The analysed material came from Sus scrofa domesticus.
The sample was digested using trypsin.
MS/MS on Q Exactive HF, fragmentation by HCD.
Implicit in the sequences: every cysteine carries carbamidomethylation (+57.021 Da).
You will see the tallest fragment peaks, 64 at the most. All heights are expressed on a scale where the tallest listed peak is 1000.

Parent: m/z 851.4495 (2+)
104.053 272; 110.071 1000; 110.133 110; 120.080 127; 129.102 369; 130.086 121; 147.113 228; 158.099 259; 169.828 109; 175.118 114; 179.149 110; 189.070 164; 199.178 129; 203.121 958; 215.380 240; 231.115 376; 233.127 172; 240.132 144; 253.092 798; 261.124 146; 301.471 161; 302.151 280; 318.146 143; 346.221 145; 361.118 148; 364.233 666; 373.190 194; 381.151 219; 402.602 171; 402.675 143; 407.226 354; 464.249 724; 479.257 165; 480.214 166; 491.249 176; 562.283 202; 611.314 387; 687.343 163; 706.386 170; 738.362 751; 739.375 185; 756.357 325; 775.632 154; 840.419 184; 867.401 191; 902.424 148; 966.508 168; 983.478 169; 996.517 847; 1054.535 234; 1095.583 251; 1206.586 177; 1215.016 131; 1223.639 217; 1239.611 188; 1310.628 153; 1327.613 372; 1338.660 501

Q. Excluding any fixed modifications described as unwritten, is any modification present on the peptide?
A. No, none.

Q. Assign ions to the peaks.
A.
147.113	y1 +K
407.226	y3 +PY
464.249	y4 +G
611.314	y5 +F
739.375	y6 +Q
840.419	y7 +T
996.517	y9 +GV
1095.583	y10 +V
1223.639	y11 +Q
1338.660	y12 +D
738.362	y13 2+ +H
364.233	b3 +LLH
479.257	b4 +D
706.386	b6 +QV
129.102	y1-H2O
130.086	y1-NH3
346.221	b3-H2O
199.178	a2
233.127	internal PY-CO
253.092	internal HD
261.124	internal PY
302.151	internal FGP
318.146	internal GPY
381.151	internal HDQ
110.071	imm(H)
120.080	imm(F)

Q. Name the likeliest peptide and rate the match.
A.
  LLHDQVGVTQFGPYK: 0.99